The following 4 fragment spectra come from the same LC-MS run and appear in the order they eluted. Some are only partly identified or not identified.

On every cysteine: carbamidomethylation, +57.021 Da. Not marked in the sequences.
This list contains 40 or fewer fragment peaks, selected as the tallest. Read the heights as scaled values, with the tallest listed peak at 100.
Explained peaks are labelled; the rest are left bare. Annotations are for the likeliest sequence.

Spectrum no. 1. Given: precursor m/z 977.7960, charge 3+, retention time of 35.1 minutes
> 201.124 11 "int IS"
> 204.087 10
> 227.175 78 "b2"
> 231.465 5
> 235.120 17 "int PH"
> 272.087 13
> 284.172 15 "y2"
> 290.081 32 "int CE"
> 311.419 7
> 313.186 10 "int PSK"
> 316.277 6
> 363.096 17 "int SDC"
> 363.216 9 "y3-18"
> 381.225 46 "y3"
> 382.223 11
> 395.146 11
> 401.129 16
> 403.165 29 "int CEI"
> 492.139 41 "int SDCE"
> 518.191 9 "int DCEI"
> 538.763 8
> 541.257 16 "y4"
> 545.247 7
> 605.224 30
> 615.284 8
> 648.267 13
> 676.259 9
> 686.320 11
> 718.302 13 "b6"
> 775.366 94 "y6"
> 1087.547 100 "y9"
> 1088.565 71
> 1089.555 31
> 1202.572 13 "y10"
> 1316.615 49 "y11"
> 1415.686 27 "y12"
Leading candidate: IISDCEIAADEWLVNDPSKPHCPHK, 90%
Calculated monoisotopic mass: 2930.3691 Da; Precursor error: -1.0 ppm; Stretches of unproven order: S3-E6, I7-L13, P17-K19, P20-H21, H24-K25

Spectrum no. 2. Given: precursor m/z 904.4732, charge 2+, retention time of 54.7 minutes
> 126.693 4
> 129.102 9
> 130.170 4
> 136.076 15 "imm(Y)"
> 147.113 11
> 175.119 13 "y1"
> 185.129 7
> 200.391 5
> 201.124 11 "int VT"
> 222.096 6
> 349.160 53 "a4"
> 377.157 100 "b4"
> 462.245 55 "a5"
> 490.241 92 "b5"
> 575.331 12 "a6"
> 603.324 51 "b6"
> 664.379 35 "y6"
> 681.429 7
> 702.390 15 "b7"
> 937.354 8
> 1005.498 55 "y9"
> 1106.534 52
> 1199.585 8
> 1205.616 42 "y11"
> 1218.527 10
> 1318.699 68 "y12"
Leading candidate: [-17.0265]-QGAHIIVTPEDGIYGVR, 90%
Calculated monoisotopic mass: 1806.9264 Da; Precursor error: +3.0 ppm; Source protein: Pantetheinase (Vnn1, Q9Z0K8); Taxon: Mus musculus; Stretches of unproven order: Q1-H4, P9-D11, G12-V16

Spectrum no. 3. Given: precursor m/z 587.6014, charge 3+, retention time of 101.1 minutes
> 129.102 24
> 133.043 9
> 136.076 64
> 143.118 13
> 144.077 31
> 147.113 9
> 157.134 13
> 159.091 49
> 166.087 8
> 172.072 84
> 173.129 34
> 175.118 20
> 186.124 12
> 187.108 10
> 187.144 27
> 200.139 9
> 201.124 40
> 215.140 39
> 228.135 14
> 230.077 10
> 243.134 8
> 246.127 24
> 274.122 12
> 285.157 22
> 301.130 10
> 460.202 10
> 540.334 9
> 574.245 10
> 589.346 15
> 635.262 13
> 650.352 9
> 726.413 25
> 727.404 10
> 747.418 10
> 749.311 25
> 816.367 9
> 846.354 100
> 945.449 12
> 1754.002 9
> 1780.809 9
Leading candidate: no reliable match

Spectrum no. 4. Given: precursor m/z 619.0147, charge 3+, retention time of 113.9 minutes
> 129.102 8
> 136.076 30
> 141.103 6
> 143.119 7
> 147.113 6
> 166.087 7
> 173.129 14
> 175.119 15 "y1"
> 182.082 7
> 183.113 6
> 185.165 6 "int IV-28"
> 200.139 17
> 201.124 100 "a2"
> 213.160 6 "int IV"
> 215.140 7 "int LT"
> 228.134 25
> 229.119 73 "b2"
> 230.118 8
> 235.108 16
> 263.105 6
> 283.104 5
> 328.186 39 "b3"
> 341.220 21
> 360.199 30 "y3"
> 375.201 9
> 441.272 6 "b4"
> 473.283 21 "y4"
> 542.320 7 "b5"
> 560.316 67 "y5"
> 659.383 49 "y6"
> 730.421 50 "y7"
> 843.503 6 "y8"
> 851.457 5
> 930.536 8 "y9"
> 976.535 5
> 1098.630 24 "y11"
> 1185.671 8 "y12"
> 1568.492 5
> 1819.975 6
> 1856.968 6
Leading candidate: DIVLTQSPASLAVSLGQR, 99%
Calculated monoisotopic mass: 1854.0211 Da; Precursor error: +0.6 ppm; Stretches of unproven order: D1-I2, P8-A9, G16-Q17

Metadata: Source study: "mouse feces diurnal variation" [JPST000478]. Species: Mus musculus. Fecal metaproteome; shotgun LC-MS/MS on a Q Exactive. The sample: material: feces. The protease here was trypsin. Tandem mass spectra were obtained on Q Exactive.